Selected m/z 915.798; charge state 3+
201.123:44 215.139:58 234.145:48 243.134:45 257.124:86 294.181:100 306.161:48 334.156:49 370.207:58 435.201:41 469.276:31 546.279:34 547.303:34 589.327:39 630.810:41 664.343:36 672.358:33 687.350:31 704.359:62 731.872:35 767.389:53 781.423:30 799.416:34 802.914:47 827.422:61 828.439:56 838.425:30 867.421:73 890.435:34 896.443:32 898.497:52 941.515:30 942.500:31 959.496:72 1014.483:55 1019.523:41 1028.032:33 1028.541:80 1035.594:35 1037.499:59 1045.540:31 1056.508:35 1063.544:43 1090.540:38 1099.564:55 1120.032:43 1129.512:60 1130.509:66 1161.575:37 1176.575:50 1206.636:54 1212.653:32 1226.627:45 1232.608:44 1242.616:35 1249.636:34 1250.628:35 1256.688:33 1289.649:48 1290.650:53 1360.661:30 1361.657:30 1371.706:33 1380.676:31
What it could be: {"FWTIAAHPTLN(+0.98)LFAAGHDSGMIVFK": 0.50, "FWTIAAHPTLNLFAAGHDSGMIVFK isolated at M+1": 0.20}
The extra dalton could be deamidation or an isotope peak.
Precursor neutral mass: 2744.372 Da
Explained peaks (top candidate): 294.18 = y2; 306.16 = a2; 334.16 = b2; 435.20 = b3; 672.36 = b6-H2O; 781.42 = y7; 827.42 = b7; 828.44 = b15²⁺; 896.44 = y8; 1019.52 = y19-H2O²⁺; 1090.54 = y10; 1099.56 = y21²⁺; 1161.58 = y11; 1206.64 = y23²⁺; 1226.63 = b23²⁺; 1232.61 = y12; 1290.65 = y24-H2O²⁺; 1361.66 = y13-H2O

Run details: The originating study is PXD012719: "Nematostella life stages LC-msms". Origin (species): Nematostella vectensis. The protease here was trypsin. Spectra were acquired by HCD fragmentation; the instrument was Q Exactive.